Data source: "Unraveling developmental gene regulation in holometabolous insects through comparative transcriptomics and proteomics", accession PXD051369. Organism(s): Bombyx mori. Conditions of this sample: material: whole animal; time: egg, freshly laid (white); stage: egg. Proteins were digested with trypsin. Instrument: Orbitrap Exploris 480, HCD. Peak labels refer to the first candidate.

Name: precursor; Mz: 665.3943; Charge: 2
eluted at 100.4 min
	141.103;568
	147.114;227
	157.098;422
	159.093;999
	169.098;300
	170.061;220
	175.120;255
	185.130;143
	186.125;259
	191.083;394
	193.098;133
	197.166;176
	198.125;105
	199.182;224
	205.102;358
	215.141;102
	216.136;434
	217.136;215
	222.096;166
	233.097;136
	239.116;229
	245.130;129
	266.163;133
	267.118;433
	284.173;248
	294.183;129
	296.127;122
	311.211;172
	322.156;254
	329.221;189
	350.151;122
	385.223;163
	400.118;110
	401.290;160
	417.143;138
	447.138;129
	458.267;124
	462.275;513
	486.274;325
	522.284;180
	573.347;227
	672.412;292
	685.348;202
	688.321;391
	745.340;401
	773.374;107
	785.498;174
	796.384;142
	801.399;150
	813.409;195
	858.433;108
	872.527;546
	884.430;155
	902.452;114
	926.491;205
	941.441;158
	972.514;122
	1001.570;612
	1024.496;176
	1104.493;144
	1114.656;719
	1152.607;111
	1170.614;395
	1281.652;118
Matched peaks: {"y1 +R": 175.120, "y3 +LI": 401.290, "y6 +VGD": 672.412, "y7 +L": 785.498, "y8 +S": 872.527, "y9 +E": 1001.570, "y10 +L": 1114.656, "b2 +SK": 216.136, "b3 +L": 329.221, "b4 +E": 458.267, "b2-18": 198.125, "b3-18": 311.211}
Best hit: SKLESLVGDLIR (prob. 0.99)
Modified residues: none
Formula: C58H104N16O19
Source protein: Heat shock protein 70-5 (101742213, I6XKQ0)